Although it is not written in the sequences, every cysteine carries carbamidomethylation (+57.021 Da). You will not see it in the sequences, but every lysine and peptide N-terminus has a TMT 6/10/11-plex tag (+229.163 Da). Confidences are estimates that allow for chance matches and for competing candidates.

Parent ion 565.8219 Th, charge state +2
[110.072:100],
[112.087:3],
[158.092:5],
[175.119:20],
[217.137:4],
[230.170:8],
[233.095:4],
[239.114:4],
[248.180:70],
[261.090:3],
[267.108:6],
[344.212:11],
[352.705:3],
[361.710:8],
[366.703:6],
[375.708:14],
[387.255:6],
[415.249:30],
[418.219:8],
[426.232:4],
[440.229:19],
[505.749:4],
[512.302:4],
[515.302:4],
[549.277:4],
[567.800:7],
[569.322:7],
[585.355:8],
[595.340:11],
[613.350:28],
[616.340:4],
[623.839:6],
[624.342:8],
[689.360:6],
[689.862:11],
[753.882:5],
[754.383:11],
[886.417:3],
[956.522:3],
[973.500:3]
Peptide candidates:
1) GIDNVLDR (fairly confident)
Precursor mass error: -0.2 ppm; Share of listed intensity explained: 10%; Bond coverage: 2 of 7; Order not fixed by the main ion series: G1-D3, N4-D7
Assigned peaks:
112.087: immonium R-17
158.092: y1-17
175.119: y1
230.170: intact tag
515.302: b3
616.340: y5
956.522: b7

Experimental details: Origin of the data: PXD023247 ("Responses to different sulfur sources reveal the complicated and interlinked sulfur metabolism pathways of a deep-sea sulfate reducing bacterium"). The sample comes from Oceanidesulfovibrio marinus. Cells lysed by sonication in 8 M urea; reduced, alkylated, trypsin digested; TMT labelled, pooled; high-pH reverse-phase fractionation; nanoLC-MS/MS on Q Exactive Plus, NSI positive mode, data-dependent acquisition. Experimental condition: run type: fraction series; strain: CS1; material: cells. Protein cleavage by trypsin. Setup: Q Exactive Plus, HCD.